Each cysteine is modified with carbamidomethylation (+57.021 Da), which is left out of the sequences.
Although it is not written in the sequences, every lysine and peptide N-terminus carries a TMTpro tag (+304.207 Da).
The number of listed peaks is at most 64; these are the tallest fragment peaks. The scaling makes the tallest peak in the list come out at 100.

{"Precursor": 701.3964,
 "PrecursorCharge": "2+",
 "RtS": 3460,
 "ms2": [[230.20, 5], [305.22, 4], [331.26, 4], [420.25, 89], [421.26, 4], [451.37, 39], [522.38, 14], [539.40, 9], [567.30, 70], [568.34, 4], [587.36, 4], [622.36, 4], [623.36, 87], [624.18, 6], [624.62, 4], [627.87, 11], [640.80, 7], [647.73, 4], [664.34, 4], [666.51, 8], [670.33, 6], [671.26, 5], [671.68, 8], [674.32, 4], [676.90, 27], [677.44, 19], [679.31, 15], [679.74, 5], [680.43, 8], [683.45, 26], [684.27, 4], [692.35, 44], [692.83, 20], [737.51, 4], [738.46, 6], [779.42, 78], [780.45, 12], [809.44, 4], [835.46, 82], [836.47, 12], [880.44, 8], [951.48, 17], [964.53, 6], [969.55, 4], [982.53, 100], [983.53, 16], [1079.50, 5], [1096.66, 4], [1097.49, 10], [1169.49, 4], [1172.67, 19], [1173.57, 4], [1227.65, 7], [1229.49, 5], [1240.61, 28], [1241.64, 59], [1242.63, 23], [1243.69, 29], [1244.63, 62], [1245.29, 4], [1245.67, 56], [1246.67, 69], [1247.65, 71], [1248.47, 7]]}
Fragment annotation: [(451.37, "y1 +K"), (522.38, "y2 +A"), (623.36, "y3 +T"), (738.46, "y4 +D"), (835.46, "y5 +P"), (982.53, "y6 +F"), (420.25, "b1 +D"), (567.30, "b2 +F"), (664.34, "b3 +P"), (779.42, "b4 +D"), (880.44, "b5 +T"), (951.48, "b6 +A"), (964.53, "y6-H2O"), (539.40, "a2"), (692.35, "p-H2O 2+"), (421.26, "b1 13C"), (568.34, "b2 13C"), (624.18, "y3 13C"), (780.45, "b4 13C"), (836.47, "y5 13C"), (983.53, "y6 13C")]
Best match: DFPDTAK [99%]
Explained intensity: 51% | Bond coverage: 6 of 6 | Source protein: Glutathione hydrolase proenzyme (KY5_6696, A0A291QJS0) | Location: 183-189 | Order taken from the database: none

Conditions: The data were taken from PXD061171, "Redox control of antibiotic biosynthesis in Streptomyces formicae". Derived from Streptomyces formicae. Proteins were proteolysed with trypsin. Tandem mass spectra were obtained on Orbitrap Eclipse by means of CID fragmentation. Fragments were measured at unit resolution, so match them within 0.5 m/z.